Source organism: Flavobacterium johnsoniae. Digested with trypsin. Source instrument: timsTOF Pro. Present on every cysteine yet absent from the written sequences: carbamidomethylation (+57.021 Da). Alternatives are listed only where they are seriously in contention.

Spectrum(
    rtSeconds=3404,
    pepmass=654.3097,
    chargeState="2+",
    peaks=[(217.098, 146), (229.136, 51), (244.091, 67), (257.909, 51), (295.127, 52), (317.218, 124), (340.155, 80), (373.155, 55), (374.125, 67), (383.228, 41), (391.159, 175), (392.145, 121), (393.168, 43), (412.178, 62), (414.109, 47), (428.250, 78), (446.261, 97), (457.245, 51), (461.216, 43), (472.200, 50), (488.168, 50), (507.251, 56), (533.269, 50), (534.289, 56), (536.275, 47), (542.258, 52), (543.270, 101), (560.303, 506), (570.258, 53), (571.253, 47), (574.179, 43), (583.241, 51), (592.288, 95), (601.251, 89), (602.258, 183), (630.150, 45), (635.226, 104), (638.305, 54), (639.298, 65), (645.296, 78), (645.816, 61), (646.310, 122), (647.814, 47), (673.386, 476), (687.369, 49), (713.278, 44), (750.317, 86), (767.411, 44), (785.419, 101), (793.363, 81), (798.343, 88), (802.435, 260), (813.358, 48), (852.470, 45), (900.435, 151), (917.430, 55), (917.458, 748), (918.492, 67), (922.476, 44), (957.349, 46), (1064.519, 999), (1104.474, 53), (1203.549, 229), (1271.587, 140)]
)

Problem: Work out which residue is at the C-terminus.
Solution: K, that is, lysine.

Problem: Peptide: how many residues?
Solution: Peptide length = 11 residues.

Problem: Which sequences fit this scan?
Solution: NEFDELNEIGK
Probability correct: 99%

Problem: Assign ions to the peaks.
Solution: 317.218 (y3) | 446.261 (y4) | 560.303 (y5) | 673.386 (y6) | 802.435 (y7) | 917.458 (y8) | 1064.519 (y9) | 244.091 (b2) | 391.159 (b3) | 635.226 (b5) | 1104.474 (b9) | 428.250 (y4-18) | 543.270 (y5-17) | 785.419 (y7-17) | 900.435 (y8-17) | 373.155 (b3-18) | 488.168 (b4-18) | 645.296 (precursor-18^2) | 392.145 (int. EFD) | 472.200 (int. DELN)

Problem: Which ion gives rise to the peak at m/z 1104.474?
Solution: The identity of the m/z 1104.474 peak is b9: the first 9 residues (NEFDELNEI), charge 1+.

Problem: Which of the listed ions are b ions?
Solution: b2, b3, b5 and b9.

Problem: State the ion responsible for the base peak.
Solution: Ion: y9. m/z: 1064.519. Corresponds to the last 9 residues (FDELNEIGK), charge 1+.

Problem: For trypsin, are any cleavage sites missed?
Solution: The peptide contains none.